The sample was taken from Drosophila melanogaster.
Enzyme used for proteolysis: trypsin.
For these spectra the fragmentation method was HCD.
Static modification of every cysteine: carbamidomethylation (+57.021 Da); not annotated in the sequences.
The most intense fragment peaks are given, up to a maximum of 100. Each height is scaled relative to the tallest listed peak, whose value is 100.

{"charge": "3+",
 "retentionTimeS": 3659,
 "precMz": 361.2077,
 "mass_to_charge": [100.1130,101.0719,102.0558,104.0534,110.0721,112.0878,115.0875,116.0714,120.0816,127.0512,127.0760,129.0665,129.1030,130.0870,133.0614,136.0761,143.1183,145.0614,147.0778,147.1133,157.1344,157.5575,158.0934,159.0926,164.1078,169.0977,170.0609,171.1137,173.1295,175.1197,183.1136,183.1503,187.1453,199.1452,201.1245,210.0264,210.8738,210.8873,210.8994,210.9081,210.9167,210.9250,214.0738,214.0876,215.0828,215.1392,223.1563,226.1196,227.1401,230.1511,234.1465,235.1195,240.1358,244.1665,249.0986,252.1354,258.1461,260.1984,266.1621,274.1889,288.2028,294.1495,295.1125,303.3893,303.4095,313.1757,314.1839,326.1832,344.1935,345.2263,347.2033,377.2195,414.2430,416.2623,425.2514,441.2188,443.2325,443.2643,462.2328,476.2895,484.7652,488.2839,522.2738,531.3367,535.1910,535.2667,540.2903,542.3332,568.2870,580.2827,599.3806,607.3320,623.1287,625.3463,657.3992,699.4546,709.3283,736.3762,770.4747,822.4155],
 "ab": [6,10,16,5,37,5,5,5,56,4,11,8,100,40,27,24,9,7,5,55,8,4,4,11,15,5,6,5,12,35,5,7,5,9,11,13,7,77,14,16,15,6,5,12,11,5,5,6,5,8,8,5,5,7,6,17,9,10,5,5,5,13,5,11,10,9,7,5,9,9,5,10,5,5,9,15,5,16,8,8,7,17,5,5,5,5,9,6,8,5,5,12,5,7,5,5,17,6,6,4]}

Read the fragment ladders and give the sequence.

Precursor record: m/z 361.2077 | charge 3+ | neutral mass 1080.601 Da.

y series (read from the C-terminus; start 19.018, water plus a proton):
y1 147.1133: +128.0955 = K
y2 294.1495: +147.0362 = M(+15.99)
y3 441.2188: +147.0693 = F
y4 540.2903: +99.0715 = V
From the final y ion to the whole peptide (MH+): 541.32 = an unread stretch

b ions, from the N-terminus, starting at a proton (1.007):
b? 344.1935: +343.1862 = an unread stretch
b? 443.2643: +99.0708 = V
b? 542.3332: +99.0689 = V

The steps fix <343.1862>VVVFM(+15.99)K, where a mass stands for residues that they leave open.

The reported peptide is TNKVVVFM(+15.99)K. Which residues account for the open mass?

343.1862 Da is TNK, whose residues add up to 343.186.
Its calculated mass is 1080.600 Da, and the precursor gives 1080.601.

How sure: confident
Explained peaks: 104.05 imm M | 120.08 imm F | 129.10 y1-H2O | 130.09 y1-NH3 | 147.11 y1 | 230.15 y2-CH4SO | 294.15 y2 | 326.18 b3-H2O | 344.19 b3 | 377.22 y3-CH4SO | 425.25 b4-H2O | 441.22 y3 | 443.26 b4 | 476.29 y4-CH4SO | 522.27 y4-H2O | 540.29 y4 | 542.33 b5